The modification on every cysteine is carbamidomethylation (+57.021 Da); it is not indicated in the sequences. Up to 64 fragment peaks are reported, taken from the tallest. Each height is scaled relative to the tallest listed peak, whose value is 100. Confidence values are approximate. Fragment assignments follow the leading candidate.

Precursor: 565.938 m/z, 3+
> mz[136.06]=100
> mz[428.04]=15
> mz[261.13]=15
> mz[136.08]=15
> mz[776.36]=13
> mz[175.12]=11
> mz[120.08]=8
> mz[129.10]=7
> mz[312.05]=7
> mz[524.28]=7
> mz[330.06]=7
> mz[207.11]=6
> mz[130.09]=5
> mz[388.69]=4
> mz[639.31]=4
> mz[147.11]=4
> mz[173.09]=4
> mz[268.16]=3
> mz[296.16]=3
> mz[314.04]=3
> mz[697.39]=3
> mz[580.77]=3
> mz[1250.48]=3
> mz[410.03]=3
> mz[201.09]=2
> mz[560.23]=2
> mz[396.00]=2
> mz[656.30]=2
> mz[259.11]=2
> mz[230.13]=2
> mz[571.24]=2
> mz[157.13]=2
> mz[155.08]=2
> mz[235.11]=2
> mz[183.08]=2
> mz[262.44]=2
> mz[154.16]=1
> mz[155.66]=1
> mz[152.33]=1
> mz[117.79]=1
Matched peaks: 136.08 is immonium Y, 776.36 is y6, 175.12 is y1, 524.28 is y4, 388.69 is y6^2, 639.31 is y5, 173.09 is a2, 296.16 is b3-H2O, 201.09 is b2, 656.30 is y11^2, 183.08 is b2-H2O
Top candidate: EAIAYADSVHDYVSR, probable
Modified residues: none
Molecular formula: C74H110N20O26
Calculated monoisotopic mass: 1694.7900 Da
Cleavages seen: 6 of 14
Measured neutral mass: 1694.792 Da
Stretches of unproven order: E1-A2, I3-A4, Y5-V9, Y12-S14

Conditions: For digestion, trypsin was used.